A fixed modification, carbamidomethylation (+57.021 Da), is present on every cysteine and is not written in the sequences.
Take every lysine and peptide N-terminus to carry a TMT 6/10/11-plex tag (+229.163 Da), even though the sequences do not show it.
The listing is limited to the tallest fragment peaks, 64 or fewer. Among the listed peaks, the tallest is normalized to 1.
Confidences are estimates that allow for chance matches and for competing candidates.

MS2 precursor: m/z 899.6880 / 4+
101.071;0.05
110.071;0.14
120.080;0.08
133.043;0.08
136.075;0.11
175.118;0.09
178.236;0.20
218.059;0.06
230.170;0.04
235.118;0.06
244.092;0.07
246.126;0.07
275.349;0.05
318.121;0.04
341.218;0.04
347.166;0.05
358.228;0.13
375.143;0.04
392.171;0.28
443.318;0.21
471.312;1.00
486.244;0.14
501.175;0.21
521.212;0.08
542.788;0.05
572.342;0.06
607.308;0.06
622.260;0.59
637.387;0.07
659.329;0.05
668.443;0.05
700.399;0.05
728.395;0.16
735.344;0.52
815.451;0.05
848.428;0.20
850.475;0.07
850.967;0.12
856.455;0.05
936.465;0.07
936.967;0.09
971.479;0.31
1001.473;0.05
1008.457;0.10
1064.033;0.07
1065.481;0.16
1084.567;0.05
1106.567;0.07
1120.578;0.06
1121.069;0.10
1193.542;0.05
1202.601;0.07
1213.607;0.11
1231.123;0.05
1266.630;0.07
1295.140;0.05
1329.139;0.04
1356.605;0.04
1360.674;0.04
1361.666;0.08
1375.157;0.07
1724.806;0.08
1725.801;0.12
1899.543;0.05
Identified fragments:
- y1 +R, 175.118
- y3 +GC, 392.171
- y4 +E, 521.212
- y5 +T, 622.260
- y6 +I, 735.344
- y7 +L, 848.428
- y8 +C, 1008.457
- y9 +G, 1065.481
- y11 +GA, 1193.542
- y12 +Y, 1356.605
- y16, 1724.806
- b2 +AG, 358.228
- b3 +L, 471.312
- b5 +PC, 728.395
- b6 +Q, 856.455
- b7 +D, 971.479
- b8 +L, 1084.567
- b9 +E, 1213.607
- b10 +F, 1360.674
- b14++, 936.465
- b17++ +PTG, 1064.033
- b18++ +I, 1120.578
- y2-NH3, 318.121
- y3-NH3, 375.143
- a3, 443.318
- a5, 700.399
- int. GC, 218.059
- int. HP, 235.118
- int. QD, 244.092
- int. PCQD, 501.175
- Imm-Q, 101.071
- Imm-H, 110.071
- Imm-F, 120.080
- Imm-C(cam), 133.043
- Imm-Y, 136.075
- cleaved tag, 230.170
- b14++ isotope, 936.967
- y16 isotope, 1725.801
Interpretation: AGLPCQDLEFVQFHPTGIYGAGCLITEGCR [0.99]
Molecular formula: C155[13C]4H244N41[15N]O47S3; Monoisotopic mass: 3594.7261 Da; Share of listed intensity explained: 76%; Bonds covered: 20 of 29; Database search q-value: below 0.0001; Protein: Succinate dehydrogenase [ubiquinone] flavoprotein subunit, mitochondrial (SDHA, A0ABI7VTC6); Stretches of unproven order: A1-G2, P4-C5, V11-H14, P15-G17, G20-A21, G28-C29

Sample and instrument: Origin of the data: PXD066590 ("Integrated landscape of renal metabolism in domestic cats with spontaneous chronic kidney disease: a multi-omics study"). organism=Felis catus. Recorded for this sample: material: kidney cortex. The enzyme used for digestion was trypsin. MS used: Orbitrap Fusion Lumos.